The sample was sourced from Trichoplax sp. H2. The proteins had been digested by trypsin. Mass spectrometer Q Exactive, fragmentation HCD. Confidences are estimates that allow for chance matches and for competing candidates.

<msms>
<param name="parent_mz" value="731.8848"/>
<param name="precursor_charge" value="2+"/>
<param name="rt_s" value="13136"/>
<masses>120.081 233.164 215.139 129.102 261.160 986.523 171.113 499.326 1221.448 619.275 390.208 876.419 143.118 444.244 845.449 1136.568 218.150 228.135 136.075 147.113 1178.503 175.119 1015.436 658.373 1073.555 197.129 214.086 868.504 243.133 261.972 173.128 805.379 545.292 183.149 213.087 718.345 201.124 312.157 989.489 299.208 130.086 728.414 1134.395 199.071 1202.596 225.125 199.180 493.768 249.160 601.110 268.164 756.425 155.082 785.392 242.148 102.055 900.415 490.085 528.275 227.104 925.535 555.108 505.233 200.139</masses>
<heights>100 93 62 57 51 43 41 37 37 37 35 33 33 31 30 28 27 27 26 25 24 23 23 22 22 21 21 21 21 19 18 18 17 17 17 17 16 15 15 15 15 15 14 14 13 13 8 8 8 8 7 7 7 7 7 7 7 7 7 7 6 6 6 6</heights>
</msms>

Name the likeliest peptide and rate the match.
{"FLESPDFQPAIAK": "99%"}

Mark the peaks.
102.055 immonium E | 120.081 immonium F | 129.102 y1-H2O | 130.086 y1-NH3 | 147.113 y1 | 200.139 y2-H2O | 201.124 y2-NH3 | 218.150 y2 | 233.164 a2 | 261.160 b2 | 390.208 b3 | 493.768 y9²⁺ | 499.326 y5 | 528.275 y10-H2O²⁺ | 986.523 y9 | 1073.555 y10 | 1202.596 y11

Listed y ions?
y1, y2, y5, y9, y10 and y11.